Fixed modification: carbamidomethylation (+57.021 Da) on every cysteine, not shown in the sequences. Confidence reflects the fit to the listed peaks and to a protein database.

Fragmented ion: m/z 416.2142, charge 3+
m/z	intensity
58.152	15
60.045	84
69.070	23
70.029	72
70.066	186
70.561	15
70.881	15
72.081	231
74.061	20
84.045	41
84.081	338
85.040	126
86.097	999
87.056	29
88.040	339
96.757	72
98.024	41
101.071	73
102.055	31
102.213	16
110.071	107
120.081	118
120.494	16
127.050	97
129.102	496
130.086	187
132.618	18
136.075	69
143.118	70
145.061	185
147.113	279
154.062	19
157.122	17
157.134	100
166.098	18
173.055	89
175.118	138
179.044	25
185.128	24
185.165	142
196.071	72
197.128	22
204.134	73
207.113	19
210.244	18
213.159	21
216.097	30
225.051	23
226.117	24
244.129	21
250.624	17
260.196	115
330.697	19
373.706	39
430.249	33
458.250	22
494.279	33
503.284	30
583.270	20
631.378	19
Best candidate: DGSGAIDKNELK [firm]
Modified residues: none | Error: +0.5 ppm | Intensity explained: 63% | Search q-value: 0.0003 | Observed mass: 1245.621 Da
Annotation: 60.045 = imm S, 74.061 = y1²⁺, 84.045 = imm E-H2O, 84.081 = imm K-NH3, 86.097 = imm L/I, 87.056 = imm N, 88.040 = a1, 102.055 = imm E, 129.102 = y1-H2O, 130.086 = y1-NH3, 145.061 = a2, 147.113 = y1, 157.134 = internal AI-CO, 173.055 = b2, 185.128 = internal AI, 216.097 = internal SGA, 244.129 = internal DK, 260.196 = y2, 373.706 = y6²⁺, 430.249 = y7²⁺, 494.279 = y9²⁺, 503.284 = y4, 631.378 = y5

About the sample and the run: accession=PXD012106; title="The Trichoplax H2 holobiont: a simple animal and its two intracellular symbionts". The sample originates from Trichoplax sp. H2. Sample conditions: material: whole animals. Proteolysis was carried out with trypsin. Instrument: Q Exactive, HCD.